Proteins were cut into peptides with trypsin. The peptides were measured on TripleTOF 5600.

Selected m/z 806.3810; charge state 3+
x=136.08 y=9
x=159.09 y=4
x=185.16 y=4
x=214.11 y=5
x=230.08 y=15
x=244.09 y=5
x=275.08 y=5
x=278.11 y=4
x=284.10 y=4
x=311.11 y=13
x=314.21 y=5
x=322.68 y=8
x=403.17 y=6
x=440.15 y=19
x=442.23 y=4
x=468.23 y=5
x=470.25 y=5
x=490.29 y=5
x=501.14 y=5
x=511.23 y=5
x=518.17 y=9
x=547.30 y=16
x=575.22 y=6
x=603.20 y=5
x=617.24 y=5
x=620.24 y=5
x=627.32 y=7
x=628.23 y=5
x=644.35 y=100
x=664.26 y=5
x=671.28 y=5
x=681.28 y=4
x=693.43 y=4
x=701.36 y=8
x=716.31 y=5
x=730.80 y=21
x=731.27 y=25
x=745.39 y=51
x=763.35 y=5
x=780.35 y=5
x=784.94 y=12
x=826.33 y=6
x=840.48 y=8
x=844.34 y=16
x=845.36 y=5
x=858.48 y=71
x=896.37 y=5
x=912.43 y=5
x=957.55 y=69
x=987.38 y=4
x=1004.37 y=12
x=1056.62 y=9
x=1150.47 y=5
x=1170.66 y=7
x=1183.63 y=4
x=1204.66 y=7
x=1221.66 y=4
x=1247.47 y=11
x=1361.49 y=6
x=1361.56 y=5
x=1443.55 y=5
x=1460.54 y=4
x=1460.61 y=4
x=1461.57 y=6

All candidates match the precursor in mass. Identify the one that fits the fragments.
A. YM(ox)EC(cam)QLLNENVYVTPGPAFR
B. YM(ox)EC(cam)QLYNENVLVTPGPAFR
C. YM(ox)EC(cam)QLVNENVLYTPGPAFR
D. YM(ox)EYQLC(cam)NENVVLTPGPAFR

Select D (YM(ox)EYQLC(cam)NENVVLTPGPAFR). Count the b and y ions that match: 6 for A, 13 for B, 6 for C and 16 for D.

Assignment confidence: secure
Peak annotations: 136.08 [Imm-Y], 311.11 [b2], 314.21 [int VLT], 322.68 [y6++], 440.15 [b3], 442.23 [int ENVV], 518.17 [int C(cam)NEN], 547.30 [y5], 627.32 [y6-NH3], 644.35 [y6], 731.27 [b5], 745.39 [y7], 780.35 [b6-CH4SO], 840.48 [y8-H2O], 844.34 [b6], 858.48 [y8], 957.55 [y9], 987.38 [b7-NH3], 1004.37 [b7], 1056.62 [y10], 1170.66 [y11], 1247.47 [b9], 1361.49 [b10], 1443.55 [b11-NH3], 1460.61 [b11]